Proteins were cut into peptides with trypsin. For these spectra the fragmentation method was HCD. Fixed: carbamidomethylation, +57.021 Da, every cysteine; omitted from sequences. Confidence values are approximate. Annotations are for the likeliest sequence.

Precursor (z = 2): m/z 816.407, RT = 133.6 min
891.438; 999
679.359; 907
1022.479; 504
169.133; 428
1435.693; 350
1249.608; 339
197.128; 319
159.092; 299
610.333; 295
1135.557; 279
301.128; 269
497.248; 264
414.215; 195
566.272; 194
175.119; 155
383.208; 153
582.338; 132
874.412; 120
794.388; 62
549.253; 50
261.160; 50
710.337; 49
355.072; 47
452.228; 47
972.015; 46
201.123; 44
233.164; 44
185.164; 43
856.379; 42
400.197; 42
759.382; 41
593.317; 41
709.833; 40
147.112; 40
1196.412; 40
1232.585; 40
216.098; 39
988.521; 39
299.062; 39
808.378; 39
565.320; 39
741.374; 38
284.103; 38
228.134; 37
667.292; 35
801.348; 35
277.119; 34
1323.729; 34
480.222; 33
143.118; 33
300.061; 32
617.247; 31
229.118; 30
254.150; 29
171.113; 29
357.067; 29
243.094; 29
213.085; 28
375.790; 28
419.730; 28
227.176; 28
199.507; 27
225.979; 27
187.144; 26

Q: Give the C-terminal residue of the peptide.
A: Arginine, symbol R.

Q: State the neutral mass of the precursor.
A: (m/z − 1.00728) × 2 = 1630.799 Da.

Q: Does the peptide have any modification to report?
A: Nope.

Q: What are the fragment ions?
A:
175.119: y1
566.272: y4
679.359: y5
794.388: y6
891.438: y7
1022.479: y8
1135.557: y9
1249.608: y10
1435.693: y11
197.128: b2
383.208: b3
497.248: b4
610.333: b5
741.374: b6
549.253: y4-NH3
874.412: y7-NH3
1232.585: y10-NH3
709.833: y11-NH3++
480.222: b4-NH3
169.133: a2
582.338: a5
201.123: int DL-CO
213.085: int PD
228.134: int NL
229.118: int DL
301.128: int WN
400.197: int VWN
414.215: int WNL
159.092: Imm-W
710.337: y11-NH3++ 13C

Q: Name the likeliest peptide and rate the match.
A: PVWNLMPDLPMYR - firm